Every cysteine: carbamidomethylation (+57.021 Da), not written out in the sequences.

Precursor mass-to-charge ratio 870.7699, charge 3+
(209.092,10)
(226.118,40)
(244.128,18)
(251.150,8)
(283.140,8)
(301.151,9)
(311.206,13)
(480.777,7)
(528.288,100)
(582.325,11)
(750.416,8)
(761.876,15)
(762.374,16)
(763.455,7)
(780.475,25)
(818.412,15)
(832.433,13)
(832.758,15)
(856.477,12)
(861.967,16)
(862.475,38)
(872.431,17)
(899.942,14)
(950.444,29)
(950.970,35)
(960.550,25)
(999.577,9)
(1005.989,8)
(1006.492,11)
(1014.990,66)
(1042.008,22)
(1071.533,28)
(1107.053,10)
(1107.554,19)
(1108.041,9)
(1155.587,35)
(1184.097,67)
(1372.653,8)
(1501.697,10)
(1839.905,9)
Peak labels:
| m/z | ion |
|---|---|
| 528.288 | y5 |
| 761.876 | y13++ |
| 818.412 | y14++ +I |
| 899.942 | y15++ +Y |
| 1014.990 | y17++ +ET |
| 1071.533 | y18++ +I |
| 1107.053 | y19++ +A |
| 1155.587 | y20++ +P |
| 1184.097 | y21++ +G |
| 244.128 | b2 +DK |
| 301.151 | b3 +G |
| 582.325 | b6 +PAI |
| 1042.008 | b18++ |
| 1005.989 | y17-H2O++ |
| 1006.492 | y17-NH3++ |
| 226.118 | b2-H2O |
| 283.140 | b3-H2O |
| 762.374 | y13++ M+1 |
| 1107.554 | y19++ M+1 |
ID: DKGPAIETYIGFIENYRDPAGQR [90%]
Formula: C116H176N32O37
Share of listed intensity explained: 61%
Bonds covered: 9 of 22
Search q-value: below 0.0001
Protein: Dipeptidyl peptidase 3 (100117644, A0A7M7H393)
Residues: 356-378
Stretches of unproven order: D1-K2, E7-T8, G11-D18, P19-R23

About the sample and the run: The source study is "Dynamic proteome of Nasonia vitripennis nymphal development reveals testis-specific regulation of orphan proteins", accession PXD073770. The biological source of the sample is Nasonia vitripennis. Proteolysis was carried out with trypsin. Tandem mass spectra were obtained on Q Exactive HF.